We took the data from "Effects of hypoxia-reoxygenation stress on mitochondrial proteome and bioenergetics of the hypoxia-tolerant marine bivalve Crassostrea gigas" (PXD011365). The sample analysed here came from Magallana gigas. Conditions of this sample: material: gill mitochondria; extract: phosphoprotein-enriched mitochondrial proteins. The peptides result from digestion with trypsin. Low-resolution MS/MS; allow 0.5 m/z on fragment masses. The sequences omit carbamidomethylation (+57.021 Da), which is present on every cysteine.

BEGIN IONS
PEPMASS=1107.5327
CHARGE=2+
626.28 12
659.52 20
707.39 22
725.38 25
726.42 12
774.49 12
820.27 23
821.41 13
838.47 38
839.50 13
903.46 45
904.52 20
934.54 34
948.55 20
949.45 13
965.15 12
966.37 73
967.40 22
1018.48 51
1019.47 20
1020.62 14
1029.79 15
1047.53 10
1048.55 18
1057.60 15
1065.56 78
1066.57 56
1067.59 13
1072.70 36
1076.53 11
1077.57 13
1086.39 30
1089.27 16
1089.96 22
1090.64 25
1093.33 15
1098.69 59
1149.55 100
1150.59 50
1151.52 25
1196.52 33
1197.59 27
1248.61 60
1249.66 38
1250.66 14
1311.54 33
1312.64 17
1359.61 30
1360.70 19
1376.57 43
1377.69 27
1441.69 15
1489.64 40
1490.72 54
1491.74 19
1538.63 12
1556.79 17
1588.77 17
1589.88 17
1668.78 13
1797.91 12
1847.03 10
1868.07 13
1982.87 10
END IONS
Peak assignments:
| m/z | ion |
|---|---|
| 659.52 | y6 |
| 774.49 | y7 |
| 903.46 | y8 |
| 1018.48 | y9 |
| 1149.55 | y10 |
| 1248.61 | y11 |
| 1376.57 | y12 |
| 1489.64 | y13 |
| 1588.77 | y14 |
| 1847.03 | y16 |
| 626.28 | b5 |
| 725.38 | b6 |
| 838.47 | b7 |
| 966.37 | b8 |
| 1065.56 | b9 |
| 1196.52 | b10 |
| 1311.54 | b11 |
| 1668.78 | b14 |
| 934.54 | b16^2 |
| 1359.61 | y12-17 |
| 707.39 | b6-18 |
| 820.27 | b7-18 |
| 948.55 | b8-18 |
| 1047.53 | b9-18 |
| 1048.55 | b9-17 |
| 1538.63 | b13-17 |
| 1098.69 | precursor-18^2 |
| 726.42 | b6 M+1 |
| 821.41 | b7-18 M+1 |
| 839.50 | b7 M+1 |
| 904.52 | y8 M+1 |
| 967.40 | b8 M+1 |
| 1019.47 | y9 M+1 |
| 1066.57 | b9 M+1 |
| 1150.59 | y10 M+1 |
| 1197.59 | b10 M+1 |
| 1249.66 | y11 M+1 |
| 1312.64 | b11 M+1 |
| 1360.70 | y12-17 M+1 |
| 1377.69 | y12 M+1 |
| 1589.88 | y14 M+1 |
Call: HTEEEVLQVMDEDLQALSK
How sure: 0.99
Next best: none
Modified residues: none | Formula: C93H152N24O36S | Calculated mass: 2213.0522 Da | Precursor mass error: -0.6 ppm | Stretches of unproven order: H1-E3, Q15-A16, L17-K19